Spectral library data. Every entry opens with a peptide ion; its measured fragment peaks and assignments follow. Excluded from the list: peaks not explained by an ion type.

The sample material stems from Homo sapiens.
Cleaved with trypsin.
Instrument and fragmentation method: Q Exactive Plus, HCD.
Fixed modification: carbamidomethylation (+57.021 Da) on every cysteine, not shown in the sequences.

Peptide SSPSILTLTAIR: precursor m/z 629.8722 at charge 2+
147.076	177	a2
175.119	686	y1
341.146	155	b4-H2O
460.288	193	y4
542.838	218	y10++
674.418	731	y6
787.503	999	y7
987.619	423	y9
1084.670	84	y10
Match probability: 99%

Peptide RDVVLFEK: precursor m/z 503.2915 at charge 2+
102.056	346	immonium E
120.081	999	immonium F
129.102	775	y1-H2O
130.086	629	y1-NH3
147.113	751	y1
233.165	81	int. LF-CO
258.145	423	y2-H2O
261.158	68	int. LF
272.135	55	b2
276.155	198	y2
277.118	67	int. FE
371.203	67	b3
423.225	118	y3
442.277	85	a4
453.246	49	b4-NH3
470.273	327	b4
494.282	61	parent-H2O++
494.777	56	parent-NH3++
555.363	242	a5
566.327	47	b5-NH3
583.357	845	b5
702.430	319	a6
730.424	597	b6
831.472	329	y7-H2O
859.469	446	b7
Match probability: 99%